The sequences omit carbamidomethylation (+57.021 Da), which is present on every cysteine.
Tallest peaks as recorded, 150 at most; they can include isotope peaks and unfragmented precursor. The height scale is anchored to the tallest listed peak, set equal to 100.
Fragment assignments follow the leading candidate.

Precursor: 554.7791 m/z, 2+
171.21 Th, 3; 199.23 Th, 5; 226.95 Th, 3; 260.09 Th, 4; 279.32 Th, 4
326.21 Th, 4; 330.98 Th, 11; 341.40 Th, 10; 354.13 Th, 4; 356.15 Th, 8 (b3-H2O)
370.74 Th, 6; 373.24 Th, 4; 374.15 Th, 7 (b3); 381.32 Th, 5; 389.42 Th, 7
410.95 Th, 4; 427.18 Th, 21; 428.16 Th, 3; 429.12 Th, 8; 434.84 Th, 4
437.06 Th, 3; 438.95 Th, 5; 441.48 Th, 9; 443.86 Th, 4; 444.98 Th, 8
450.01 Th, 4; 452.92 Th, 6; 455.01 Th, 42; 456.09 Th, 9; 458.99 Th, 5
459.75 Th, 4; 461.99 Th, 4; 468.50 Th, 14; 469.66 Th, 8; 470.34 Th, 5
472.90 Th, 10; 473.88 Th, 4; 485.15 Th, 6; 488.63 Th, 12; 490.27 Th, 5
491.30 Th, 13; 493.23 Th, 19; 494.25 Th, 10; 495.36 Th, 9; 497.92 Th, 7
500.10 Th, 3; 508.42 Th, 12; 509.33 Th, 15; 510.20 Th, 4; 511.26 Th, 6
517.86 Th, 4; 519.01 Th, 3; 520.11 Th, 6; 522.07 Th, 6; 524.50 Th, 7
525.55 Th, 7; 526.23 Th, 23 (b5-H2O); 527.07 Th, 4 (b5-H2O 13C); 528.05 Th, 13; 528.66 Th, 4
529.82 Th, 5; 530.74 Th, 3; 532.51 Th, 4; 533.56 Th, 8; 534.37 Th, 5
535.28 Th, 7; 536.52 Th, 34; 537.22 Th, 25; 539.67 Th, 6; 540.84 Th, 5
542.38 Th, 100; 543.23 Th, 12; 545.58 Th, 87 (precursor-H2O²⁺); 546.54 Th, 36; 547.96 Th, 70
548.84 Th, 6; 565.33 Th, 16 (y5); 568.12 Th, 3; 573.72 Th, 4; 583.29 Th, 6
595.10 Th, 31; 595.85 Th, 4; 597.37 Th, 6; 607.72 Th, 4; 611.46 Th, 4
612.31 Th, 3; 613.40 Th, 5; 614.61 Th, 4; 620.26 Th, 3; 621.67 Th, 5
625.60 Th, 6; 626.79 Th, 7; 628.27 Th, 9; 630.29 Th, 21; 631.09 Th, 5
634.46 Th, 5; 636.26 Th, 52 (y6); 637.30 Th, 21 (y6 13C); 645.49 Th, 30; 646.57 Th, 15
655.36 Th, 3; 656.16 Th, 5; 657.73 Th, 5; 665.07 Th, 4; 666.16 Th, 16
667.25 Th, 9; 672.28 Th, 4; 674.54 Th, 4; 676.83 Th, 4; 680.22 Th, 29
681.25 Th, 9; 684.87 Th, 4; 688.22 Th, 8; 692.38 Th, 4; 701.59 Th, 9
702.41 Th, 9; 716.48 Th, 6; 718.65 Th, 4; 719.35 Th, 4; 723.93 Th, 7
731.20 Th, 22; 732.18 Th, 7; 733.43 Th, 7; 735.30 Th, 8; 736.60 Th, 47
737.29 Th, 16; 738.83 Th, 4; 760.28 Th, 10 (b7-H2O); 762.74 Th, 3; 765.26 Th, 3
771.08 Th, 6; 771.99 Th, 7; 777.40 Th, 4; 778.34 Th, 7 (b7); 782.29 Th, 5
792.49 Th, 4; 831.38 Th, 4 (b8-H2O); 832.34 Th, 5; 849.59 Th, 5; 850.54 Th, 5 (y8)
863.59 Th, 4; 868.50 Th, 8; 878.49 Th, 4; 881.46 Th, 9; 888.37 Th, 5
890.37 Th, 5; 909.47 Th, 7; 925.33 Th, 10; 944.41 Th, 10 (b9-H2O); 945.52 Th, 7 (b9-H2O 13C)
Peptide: EEDVAAYAIK
Match probability: 99%
PTMs: none
Mass error: -1.0 ppm
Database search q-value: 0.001
Protein: NmrA-like domain-containing protein (KP509_04G012300, A0A8T2UQA1)
Protein positions: 242-251
Taxon: Ceratopteris richardii
Stretches of unproven order: A6-Y7, A8-K10

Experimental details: Sample: Ceratopteris richardii. Sample details: run type: fraction series; material: frond extract; extract: native extract, size exclusion chromatography. The peptides result from digestion with trypsin. MS/MS acquired on Orbitrap Fusion. Fragment masses are of low resolution, good to about 0.5 m/z.